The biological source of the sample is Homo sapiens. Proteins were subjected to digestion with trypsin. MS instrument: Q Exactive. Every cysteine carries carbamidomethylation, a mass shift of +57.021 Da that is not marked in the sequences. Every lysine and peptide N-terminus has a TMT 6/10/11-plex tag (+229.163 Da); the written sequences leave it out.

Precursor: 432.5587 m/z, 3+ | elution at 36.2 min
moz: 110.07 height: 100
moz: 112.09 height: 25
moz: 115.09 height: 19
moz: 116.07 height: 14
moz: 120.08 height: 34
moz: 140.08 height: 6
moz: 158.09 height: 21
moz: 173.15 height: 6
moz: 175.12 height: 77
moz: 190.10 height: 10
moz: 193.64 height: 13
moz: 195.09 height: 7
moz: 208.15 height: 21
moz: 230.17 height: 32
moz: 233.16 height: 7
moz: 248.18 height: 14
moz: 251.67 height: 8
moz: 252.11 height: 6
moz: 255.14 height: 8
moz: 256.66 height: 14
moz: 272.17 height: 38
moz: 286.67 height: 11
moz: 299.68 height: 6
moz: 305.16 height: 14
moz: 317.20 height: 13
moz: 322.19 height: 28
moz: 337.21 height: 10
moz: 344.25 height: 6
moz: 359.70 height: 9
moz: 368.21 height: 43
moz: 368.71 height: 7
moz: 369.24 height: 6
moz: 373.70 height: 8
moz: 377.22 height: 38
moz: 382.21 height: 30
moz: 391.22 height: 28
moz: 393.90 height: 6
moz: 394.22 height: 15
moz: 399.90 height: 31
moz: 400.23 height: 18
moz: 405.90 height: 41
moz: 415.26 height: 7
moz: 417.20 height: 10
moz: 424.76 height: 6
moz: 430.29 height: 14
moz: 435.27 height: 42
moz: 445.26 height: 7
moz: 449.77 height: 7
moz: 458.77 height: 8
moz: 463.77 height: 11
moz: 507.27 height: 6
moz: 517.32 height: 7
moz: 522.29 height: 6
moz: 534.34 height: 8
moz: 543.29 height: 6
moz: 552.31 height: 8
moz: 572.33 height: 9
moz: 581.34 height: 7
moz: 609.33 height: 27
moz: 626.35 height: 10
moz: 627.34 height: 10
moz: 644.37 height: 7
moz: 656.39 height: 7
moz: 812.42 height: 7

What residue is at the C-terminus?
R = arginine.

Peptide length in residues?
The peptide is 9 residues long.

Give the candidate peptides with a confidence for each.
RGS(+79.97)GGHIFR
Est. probability: 99%
Competing matches: none in contention

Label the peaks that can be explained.
y1 at 175.12, y2 at 322.19, y3 at 435.27, y4 at 572.33, y4 2+ at 286.67, b1 2+ at 193.64, y1-NH3 at 158.09, y2-NH3 at 305.16, y8-H3PO4 at 812.42, b3-H3PO4 2+ at 256.66, b5-H3PO4 at 626.35, b6-H3PO4 2+ at 382.21, prec-H3PO4 3+ at 399.90, internal GH at 195.09, internal GGH at 252.11, immonium H at 110.07, immonium R-NH3 at 112.09, immonium F at 120.08, intact tag at 230.17

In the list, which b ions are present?
b1.

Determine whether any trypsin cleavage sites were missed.
1, after R1.

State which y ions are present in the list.
y1, y2, y3 and y4.

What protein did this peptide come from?
Isoform 8 of Erbin (ERBIN, Q96RT1-8), residues 1251 to 1259.